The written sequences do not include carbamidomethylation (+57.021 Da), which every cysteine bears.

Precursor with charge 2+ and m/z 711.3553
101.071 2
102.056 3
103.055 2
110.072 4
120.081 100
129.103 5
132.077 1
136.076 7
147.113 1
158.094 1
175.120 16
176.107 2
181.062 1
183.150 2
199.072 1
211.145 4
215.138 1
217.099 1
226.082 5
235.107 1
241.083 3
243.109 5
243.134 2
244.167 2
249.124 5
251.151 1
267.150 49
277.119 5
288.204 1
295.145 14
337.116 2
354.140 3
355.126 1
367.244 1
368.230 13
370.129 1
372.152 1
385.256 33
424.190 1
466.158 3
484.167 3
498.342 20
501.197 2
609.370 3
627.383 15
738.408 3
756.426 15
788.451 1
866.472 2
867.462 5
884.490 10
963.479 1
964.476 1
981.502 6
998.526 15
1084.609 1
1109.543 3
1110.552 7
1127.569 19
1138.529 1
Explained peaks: immonium Q (101.071); immonium E (102.056); immonium F (120.081); y1-NH3 (158.094); y1 (175.120); internal LP-CO (183.150); internal LP (211.145); internal EL-CO (215.138); internal NQ (243.109); internal EL (243.134); internal FE-CO (249.124); a2 (267.150); internal FE (277.119); y2 (288.204); b2 (295.145); internal ENQ-H2O (354.140); y3-H2O (367.244); y3-NH3 (368.230); internal ENQ (372.152); y3 (385.256); b3 (424.190); y4 (498.342); internal ENQE (501.197); y5-H2O (609.370); y5 (627.383); y6-H2O (738.408); y6 (756.426); y7-H2O (866.472); y7-NH3 (867.462); y7 (884.490); y8-NH3 (981.502); y8 (998.526); y9-NH3 (1110.552); y9 (1127.569)
Likeliest peptide: FFENQEELPLR
Assignment confidence: almost certain
Mods: none
Calculated mass: 1420.6987 Da
Mass error: -1.9 ppm
Backbone bonds with an ion: 9 of 10
Protein: NADH dehydrogenase [ubiquinone] 1 alpha subcomplex subunit (nuo13.4, V5ILI8)
Location: 123-133
Protein's organism: Neurospora crassa
Neutral mass: 1420.696 Da
Residues the ladder does not order: none

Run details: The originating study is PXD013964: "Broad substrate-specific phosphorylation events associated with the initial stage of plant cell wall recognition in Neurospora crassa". Origin (species): Neurospora crassa. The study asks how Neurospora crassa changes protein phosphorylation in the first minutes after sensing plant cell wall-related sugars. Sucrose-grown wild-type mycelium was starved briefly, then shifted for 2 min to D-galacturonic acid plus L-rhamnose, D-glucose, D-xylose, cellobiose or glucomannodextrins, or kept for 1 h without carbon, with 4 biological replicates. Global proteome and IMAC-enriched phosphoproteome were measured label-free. Recorded for this sample: strain: FGSC 2489; genotype: wild type; medium: Vogel's salts, pre-grown on 2% sucrose; treatment: cellobiose; dose: 0.5%; time: 2 minute. Proteolytic enzyme: trypsin. Acquisition instrument: Q Exactive.